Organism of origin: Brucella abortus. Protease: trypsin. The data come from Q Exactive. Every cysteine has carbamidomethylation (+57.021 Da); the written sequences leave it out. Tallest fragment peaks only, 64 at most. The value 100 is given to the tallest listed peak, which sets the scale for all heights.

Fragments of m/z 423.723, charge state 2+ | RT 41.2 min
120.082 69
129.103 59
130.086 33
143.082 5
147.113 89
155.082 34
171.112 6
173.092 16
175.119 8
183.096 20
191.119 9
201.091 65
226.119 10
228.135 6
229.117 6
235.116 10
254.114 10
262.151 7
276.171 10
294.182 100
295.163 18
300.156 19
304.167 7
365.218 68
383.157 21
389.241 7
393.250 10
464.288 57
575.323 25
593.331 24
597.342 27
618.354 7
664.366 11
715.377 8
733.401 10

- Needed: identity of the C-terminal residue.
  The residue is lysine (K).

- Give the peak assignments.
  147.11 -> y(1) +K | 294.18 -> y(2) +F | 365.22 -> y(3) +A | 464.29 -> y(4) +V | 593.33 -> y(5) +E | 664.37 -> y(6) +A | 254.11 -> b(3) +[Gln->pyro-Glu]-QAA | 383.16 -> b(4) +E | 129.10 -> y(1)-18 | 130.09 -> y(1)-17 | 276.17 -> y(2)-18 | 575.32 -> y(5)-18 | 155.08 -> a(2) | 226.12 -> a(3) | 143.08 -> AA internal | 171.11 -> VA internal | 229.12 -> EV internal | 300.16 -> AEV internal | 120.08 -> imm. F

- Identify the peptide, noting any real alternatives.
  [Gln->pyro-Glu]-QAAEVAFK
Match probability: 99%

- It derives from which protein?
  Small ribosomal subunit protein bS20 (rpsT, Q57A81), residues 45 to 52.

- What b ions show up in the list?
  b3 and b4.

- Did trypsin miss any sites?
  Count: 0.